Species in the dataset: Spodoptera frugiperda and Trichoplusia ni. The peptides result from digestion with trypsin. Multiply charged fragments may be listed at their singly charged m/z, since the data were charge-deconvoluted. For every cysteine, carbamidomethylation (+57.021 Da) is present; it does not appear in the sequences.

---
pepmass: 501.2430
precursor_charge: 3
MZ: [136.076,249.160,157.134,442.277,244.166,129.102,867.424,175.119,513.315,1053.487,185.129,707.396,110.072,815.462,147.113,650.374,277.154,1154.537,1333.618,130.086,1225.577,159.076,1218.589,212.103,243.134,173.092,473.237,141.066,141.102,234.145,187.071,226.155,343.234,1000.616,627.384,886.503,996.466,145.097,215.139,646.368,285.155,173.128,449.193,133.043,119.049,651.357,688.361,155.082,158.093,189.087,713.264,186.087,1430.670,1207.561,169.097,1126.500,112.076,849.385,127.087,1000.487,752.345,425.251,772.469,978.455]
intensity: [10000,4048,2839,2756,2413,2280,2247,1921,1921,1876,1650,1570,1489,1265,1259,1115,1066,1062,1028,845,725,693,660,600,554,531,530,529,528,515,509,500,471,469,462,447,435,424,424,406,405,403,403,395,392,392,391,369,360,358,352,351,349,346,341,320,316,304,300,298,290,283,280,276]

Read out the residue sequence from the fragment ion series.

At charge 3+, a precursor m/z of 501.2430 gives a neutral mass of 1500.707 Da.

Starting from water plus a proton (19.018), the y series reads from the C-terminus:
y1 175.119: +156.101 = R
y? 442.277: +267.158 = an unresolved gap
y? 513.315: +71.038 = A
y? 650.374: +137.059 = H
y? 707.396: +57.022 = G
y? 867.424: +160.028 = C(+57.02)
y? 996.466: +129.042 = E
y? 1053.487: +57.021 = G
y? 1154.537: +101.050 = T
y? 1225.577: +71.040 = A
The gap from the last y ion to the whole peptide (MH+) is 276.14, which corresponds to a gap (could be L/I + Y, in either order)

What the steps support is <276.14>ATGECGHA<267.158>R; they leave the rest open.

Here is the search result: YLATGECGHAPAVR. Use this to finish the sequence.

- YL: calculated 276.147, observed 276.14
- PAV: calculated 267.158, observed 267.158
Its calculated mass is 1500.714 Da, and the precursor gives 1500.707.

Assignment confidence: 99%
Fragment assignments: 110.072 is Imm-H; 133.043 is Imm-C(cam); 136.076 is Imm-Y; 141.066 is internal TG-18; 141.102 is internal AP-28; 145.097 is internal AT-28; 155.082 is internal AT-18; 157.134 is internal LA-28; 158.093 is y1-17; 159.076 is internal TG; 169.097 is internal AP; 173.092 is internal AT; 175.119 is y1; 185.129 is internal LA; 187.071 is internal GE; 249.160 is a2; 277.154 is b2; 425.251 is y4-17; 442.277 is y4; 513.315 is y5; 650.374 is y6; 707.396 is y7; 867.424 is y8; 978.455 is y9-18; 996.466 is y9; 1053.487 is y10; 1154.537 is y11; 1207.561 is y12-18; 1225.577 is y12